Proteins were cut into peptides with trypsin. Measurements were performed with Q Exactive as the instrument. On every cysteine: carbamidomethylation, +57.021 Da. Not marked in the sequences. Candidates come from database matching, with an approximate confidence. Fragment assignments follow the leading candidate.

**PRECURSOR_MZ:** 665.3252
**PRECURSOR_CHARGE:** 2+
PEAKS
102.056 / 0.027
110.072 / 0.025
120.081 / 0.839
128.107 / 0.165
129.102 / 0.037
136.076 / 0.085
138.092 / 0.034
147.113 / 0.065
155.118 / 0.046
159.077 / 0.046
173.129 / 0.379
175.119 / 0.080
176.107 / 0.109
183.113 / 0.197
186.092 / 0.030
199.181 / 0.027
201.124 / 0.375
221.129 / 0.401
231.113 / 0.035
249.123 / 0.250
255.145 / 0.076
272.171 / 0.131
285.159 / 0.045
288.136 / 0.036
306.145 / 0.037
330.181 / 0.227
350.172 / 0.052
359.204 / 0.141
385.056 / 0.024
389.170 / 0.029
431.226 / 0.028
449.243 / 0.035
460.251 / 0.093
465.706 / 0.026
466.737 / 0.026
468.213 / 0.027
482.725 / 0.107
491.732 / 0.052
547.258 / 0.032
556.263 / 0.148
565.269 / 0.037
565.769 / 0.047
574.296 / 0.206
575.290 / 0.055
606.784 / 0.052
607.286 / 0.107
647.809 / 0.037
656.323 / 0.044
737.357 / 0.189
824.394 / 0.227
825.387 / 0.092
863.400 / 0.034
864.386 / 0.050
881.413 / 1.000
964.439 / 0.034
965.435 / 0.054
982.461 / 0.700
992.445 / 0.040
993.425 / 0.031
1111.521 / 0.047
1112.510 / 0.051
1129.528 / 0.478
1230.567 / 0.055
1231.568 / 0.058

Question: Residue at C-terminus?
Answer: It is arginine (R).

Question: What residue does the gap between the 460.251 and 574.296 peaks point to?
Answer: Gap of 114.045 observed, consistent with residue mass 114.043 for asparagine (N).

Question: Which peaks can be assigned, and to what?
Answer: 175.119 y1 +R, 272.171 y2 +P, 359.204 y3 +S, 460.251 y4 +T, 574.296 y5 +N, 737.357 y6 +Y, 824.394 y7 +S, 881.413 y8 +G, 982.461 y9 +T, 491.732 y9^2, 1129.528 y10 +F, 565.269 y10^2, 1230.567 y11 +T, 201.124 b2 +VT, 449.243 b4 +FT, 255.145 y2-NH3, 863.400 y8-H2O, 864.386 y8-NH3, 964.439 y9-H2O, 965.435 y9-NH3, 482.725 y9-H2O^2, 1111.521 y10-H2O, 1112.510 y10-NH3, 556.263 y10-H2O^2, 606.784 y11-H2O^2, 607.286 y11-NH3^2, 183.113 b2-H2O, 330.181 b3-H2O, 431.226 b4-H2O, 575.290 b6-H2O, 173.129 a2, 656.323 precursor-H2O^2, 159.077 int TG, 221.129 int TF-CO, 231.113 int TF-H2O, 249.123 int TF, 288.136 int FTG-H2O, 306.145 int FTG, 350.172 int TFT, 120.081 imm F, 136.076 imm Y, 565.769 y10^2 M+1, 1231.568 y11 M+1

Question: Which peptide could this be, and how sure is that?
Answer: VTFTGSYNTSPR
Conf.: 99%

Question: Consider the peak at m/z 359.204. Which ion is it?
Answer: At m/z 359.204: y3, corresponding to the last 3 residues (SPR), charge 1+.

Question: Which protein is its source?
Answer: Tol-Pal system protein TolB (tolB, Q2SYT0, Burkholderia thailandensis), residues 328 to 339.